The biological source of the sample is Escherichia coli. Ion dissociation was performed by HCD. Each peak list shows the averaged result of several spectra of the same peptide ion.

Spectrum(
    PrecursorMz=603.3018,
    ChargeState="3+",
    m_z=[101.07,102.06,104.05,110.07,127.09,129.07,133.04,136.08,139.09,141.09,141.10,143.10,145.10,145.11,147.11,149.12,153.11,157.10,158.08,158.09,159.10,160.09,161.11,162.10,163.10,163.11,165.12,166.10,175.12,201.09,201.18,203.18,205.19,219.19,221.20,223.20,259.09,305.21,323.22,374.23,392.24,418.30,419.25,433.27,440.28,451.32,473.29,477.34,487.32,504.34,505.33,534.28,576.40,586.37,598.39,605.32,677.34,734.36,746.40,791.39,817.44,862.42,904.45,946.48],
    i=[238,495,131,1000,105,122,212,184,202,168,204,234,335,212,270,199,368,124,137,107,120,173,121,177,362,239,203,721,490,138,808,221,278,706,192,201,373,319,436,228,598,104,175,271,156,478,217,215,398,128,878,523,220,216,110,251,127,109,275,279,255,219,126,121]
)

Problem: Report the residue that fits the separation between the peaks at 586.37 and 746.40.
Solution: The step is 160.03; cysteine (C) with carbamidomethylation has residue mass 160.03 and matches it.

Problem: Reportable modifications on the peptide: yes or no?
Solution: Yes, record an iTRAQ 8-plex tag on the N-terminus and carbamidomethylation on C9.

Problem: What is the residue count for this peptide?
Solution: Peptide length = 14 residues.

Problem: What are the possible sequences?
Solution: [+304.2054]-NDAEGAEAC[+57.0215]INAIR
Est. probability: 99%

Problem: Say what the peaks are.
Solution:
y1: 175.12
y4: 473.29
y5: 586.37
y6: 746.40
y7: 817.44
y8: 946.48
b1: 419.25
b2: 534.28
b3: 605.32
b4: 734.36
b5: 791.39
b6: 862.42
y1-17: 158.09
precursor(2+): 904.45
imm. E: 102.06
imm. C(cam): 133.04
tag ion: 305.21

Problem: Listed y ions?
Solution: y1, y4, y5, y6, y7 and y8.

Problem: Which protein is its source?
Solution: Probable alcohol dehydrogenase (yiaY, P37686), residues 315 to 328.

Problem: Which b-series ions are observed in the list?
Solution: b1, b2, b3, b4, b5 and b6.